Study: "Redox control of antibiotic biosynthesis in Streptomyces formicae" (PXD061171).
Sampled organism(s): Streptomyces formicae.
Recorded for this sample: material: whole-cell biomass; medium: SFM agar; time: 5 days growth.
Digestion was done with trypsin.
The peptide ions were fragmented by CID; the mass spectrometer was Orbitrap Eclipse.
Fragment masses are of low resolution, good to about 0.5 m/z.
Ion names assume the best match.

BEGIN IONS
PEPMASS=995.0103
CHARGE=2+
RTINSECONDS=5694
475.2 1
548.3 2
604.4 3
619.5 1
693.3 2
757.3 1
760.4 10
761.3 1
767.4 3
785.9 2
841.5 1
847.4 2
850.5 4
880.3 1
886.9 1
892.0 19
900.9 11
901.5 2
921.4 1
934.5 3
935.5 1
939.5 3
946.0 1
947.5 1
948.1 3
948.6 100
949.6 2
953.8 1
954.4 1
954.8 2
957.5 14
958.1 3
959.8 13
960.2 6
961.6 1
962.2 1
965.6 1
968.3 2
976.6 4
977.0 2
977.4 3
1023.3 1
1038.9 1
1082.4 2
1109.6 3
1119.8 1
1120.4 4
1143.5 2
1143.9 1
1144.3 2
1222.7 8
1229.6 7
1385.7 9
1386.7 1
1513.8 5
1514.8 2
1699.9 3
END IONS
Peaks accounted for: [(604.4, "y6"), (767.4, "y7 +Y"), (1229.6, "y11"), (760.4, "b5"), (1109.6, "b8 +SFD"), (1222.7, "b9 +L"), (1385.7, "b10 +Y"), (1513.8, "b11 +Q"), (1699.9, "b13 +GE"), (976.6, "b7-H2O"), (761.3, "b5 iso1"), (1386.7, "b10 iso1")]
Leading candidate: [TMTpro]-AVDGISFDLYQGETLG
Confidence: 99%
PTMs: a TMTpro tag on the N-terminus | Matched intensity: 20% | Cleavages seen: 6 of 15 | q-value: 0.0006 | Source protein: Oligopeptide transport ATP-binding protein OppF (KY5_5215, A0A291QFJ7) | Organism: Streptomyces formicae | Observed mass: 1988.006 Da | Cleavage: one end was not made by the enzyme | Order not fixed by the main ion series: A1-I5, S6-D8, G12-E13, T14-G16